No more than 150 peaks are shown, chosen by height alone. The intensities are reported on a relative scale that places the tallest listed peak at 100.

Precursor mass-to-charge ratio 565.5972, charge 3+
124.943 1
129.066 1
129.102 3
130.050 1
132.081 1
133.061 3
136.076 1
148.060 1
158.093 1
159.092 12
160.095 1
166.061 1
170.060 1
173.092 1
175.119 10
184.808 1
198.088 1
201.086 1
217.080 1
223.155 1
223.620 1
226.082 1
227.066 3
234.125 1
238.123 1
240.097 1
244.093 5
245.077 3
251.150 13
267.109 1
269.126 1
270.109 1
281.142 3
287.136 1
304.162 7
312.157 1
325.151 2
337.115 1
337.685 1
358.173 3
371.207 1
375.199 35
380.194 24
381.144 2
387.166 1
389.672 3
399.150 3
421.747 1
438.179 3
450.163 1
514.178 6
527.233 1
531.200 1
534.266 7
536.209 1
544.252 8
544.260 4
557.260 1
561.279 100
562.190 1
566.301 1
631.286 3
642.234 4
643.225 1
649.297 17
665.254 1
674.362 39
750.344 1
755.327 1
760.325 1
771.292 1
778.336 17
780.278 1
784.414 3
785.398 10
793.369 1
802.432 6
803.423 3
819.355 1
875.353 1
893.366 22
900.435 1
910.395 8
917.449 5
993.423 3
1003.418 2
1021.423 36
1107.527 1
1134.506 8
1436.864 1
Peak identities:
| m/z | ion |
|---|---|
| 175.12 | y1 +R |
| 304.16 | y2 +E |
| 375.20 | y3 +A |
| 561.28 | y4 +W |
| 281.14 | y4(2+) |
| 674.36 | y5 +L |
| 337.69 | y5(2+) |
| 917.45 | y7 +DQ |
| 251.15 | b2 +LH |
| 380.19 | b3 +E |
| 534.27 | b5 +PG |
| 649.30 | b6 +D |
| 325.15 | b6(2+) |
| 778.34 | b7 +E |
| 389.67 | b7(2+) |
| 893.37 | b8 +D |
| 1021.42 | b9 +Q |
| 1134.51 | b10 +L |
| 158.09 | y1-NH3 |
| 287.14 | y2-NH3 |
| 358.17 | y3-NH3 |
| 544.25 | y4-NH3 |
| 784.41 | y6-H2O |
| 785.40 | y6-NH3 |
| 631.29 | b6-H2O |
| 760.33 | b7-H2O |
| 875.35 | b8-H2O |
| 438.18 | b8-H2O(2+) |
| 1003.42 | b9-H2O |
| 223.16 | a2 |
| 750.34 | a7 |
| 993.42 | a9 |
| 173.09 | internal AE-CO |
| 201.09 | internal AE |
| 217.08 | internal DE-CO |
| 227.07 | internal DE-H2O |
| 244.09 | internal DQ |
| 245.08 | internal DE |
| 267.11 | internal HE |
| 270.11 | internal PGD |
| 371.21 | internal LWA |
| 387.17 | internal WAE |
| 399.15 | internal EPGD |
| 514.18 | internal PGDED |
| 642.23 | internal PGDEDQ |
| 159.09 | immonium W |
| 160.10 | immonium W iso1 |
Proposed sequence: LHEPGDEDQLWAER
Reliability: very strong, 99%
Molecular formula: C73H107N21O26 | Explained intensity: 87% | Observed mass: 1693.770 Da | Order not fixed by the main ion series: L1-H2, P4-G5

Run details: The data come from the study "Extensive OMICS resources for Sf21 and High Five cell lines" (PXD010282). Species in the dataset: Spodoptera frugiperda and Trichoplusia ni. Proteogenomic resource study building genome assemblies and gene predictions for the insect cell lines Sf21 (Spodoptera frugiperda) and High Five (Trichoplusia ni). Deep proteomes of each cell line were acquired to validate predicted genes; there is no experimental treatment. Enzyme: trypsin. The peak lists were processed by MaxQuant, which moves fragments of known charge to their 1+ m/z.